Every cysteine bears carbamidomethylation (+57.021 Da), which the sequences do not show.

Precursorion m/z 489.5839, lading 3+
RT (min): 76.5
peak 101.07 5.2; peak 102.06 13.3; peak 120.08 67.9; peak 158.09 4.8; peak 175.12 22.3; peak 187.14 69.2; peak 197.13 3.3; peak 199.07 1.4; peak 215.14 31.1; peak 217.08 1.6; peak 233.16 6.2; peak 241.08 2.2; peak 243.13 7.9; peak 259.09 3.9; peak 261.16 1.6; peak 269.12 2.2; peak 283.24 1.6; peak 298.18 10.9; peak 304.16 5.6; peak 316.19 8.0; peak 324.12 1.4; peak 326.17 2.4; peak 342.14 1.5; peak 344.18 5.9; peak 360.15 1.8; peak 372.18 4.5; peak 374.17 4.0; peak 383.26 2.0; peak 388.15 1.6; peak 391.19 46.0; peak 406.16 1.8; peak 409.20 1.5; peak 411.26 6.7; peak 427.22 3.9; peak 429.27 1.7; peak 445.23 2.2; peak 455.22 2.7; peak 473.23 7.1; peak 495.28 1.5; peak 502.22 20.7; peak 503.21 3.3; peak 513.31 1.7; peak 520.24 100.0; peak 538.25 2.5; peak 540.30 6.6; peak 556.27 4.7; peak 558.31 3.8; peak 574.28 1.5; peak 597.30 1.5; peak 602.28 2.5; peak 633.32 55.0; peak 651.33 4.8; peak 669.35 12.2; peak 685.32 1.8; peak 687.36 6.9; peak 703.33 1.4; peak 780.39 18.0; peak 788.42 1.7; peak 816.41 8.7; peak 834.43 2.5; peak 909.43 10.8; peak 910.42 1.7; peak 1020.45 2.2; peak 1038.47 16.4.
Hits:
* TLTLEEFLESER, 99%
Modified residues: none
Formula: C64H103N15O24
Calculated monoisotopic mass: 1465.7300 Da
Matched intensity: 92%
Cleavages seen: 10 of 11
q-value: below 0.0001
Organism: Sordaria macrospora
Measured neutral mass: 1465.730 Da
Order not fixed by the main ion series: T1-L2
Peak annotations:
* 102.06 = Imm-E
* 120.08 = Imm-F
* 158.09 = y1-NH3
* 175.12 = y1
* 187.14 = a2
* 197.13 = b2-H2O
* 199.07 = int ES-H2O
* 215.14 = b2
* 217.08 = int ES
* 233.16 = int FL-CO
* 241.08 = int EE-H2O
* 243.13 = int LE
* 259.09 = int EE
* 261.16 = int FL
* 298.18 = b3-H2O
* 304.16 = y2
* 316.19 = b3
* 326.17 = int TLE-H2O
* 344.18 = int TLE
* 372.18 = int LEE
* 374.17 = y3-NH3
* 388.15 = int EEF-H2O
* 391.19 = y3
* 406.16 = int EEF
* 411.26 = b4-H2O
* 429.27 = b4
* 455.22 = y7++
* 473.23 = int TLEE
* 502.22 = y4-H2O
* 503.21 = y4-NH3
* 520.24 = y4
* 540.30 = b5-H2O
* 558.31 = b5
* 633.32 = y5
* 669.35 = b6-H2O
* 687.36 = b6
* 780.39 = y6
* 816.41 = b7-H2O
* 834.43 = b7
* 909.43 = y7
* 1020.45 = y8-H2O
* 1038.47 = y8

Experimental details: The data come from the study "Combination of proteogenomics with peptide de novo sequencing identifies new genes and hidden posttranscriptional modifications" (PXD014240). The sample derives from Sordaria macrospora. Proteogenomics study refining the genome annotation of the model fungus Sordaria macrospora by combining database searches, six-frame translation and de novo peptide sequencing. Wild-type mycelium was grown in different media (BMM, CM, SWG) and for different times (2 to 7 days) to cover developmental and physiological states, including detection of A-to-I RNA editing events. Conditions of this sample: strain: R19027 (wild type); genotype: wild type; genome: PRJNA391581; material: mycelium; time: 7 days; medium: BMM liquid medium; method: trypsin digestion, pH 8. Protease: trypsin.